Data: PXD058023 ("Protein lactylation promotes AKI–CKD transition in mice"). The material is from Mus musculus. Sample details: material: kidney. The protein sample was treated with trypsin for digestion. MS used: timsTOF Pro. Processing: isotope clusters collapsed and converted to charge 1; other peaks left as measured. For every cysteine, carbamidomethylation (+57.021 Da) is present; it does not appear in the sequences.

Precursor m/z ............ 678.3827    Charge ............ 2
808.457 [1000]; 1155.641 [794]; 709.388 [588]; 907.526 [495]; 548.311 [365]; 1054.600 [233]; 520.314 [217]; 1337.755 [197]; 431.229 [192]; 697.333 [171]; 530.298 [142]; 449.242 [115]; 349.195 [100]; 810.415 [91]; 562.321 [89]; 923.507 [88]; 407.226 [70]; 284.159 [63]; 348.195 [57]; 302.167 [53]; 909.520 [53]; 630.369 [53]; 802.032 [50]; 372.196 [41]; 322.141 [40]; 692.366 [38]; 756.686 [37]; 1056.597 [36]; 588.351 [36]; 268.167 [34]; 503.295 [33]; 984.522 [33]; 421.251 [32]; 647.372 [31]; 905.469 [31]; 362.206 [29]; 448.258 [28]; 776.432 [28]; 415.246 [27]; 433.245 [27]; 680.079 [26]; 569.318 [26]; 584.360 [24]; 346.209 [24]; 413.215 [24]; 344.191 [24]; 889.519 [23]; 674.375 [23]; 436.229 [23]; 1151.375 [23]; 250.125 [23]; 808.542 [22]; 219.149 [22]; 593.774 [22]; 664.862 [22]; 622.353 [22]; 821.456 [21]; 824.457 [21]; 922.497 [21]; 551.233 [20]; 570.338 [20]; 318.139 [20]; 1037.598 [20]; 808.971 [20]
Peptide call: SITFVVFK[hydroxyisobutyryl]NSK
Reliability: very likely, 90%
Monoisotopic mass: 1354.7497 Da | Error: +0.9 ppm | Explained intensity: 72% | Cleavages seen: 6 of 10 | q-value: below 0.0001 | Source protein: Carnitine O-palmitoyltransferase 1, liver isoform (Cpt1a, P97742) | Protein's organism: Mus musculus | Residues whose order the peaks leave open: S1-I2, K8-K11
Explained peaks: {"284.159": "b3-H2O+", "302.167": "b3+", "348.195": "TFV internal", "362.206": "FK[hydroxyisobutyryl] internal", "431.229": "b4-H2O+", "449.242": "b4+", "520.314": "a5+", "530.298": "b5-H2O+", "548.311": "b5+", "562.321": "y4+", "569.318": "y9-H2O++", "647.372": "b6+", "692.366": "y5-NH3+", "709.388": "y5+", "776.432": "b7-H2O+", "808.457": "y6+", "889.519": "y7-H2O+", "907.526": "y7+", "1054.600": "y8+", "1155.641": "y9+"}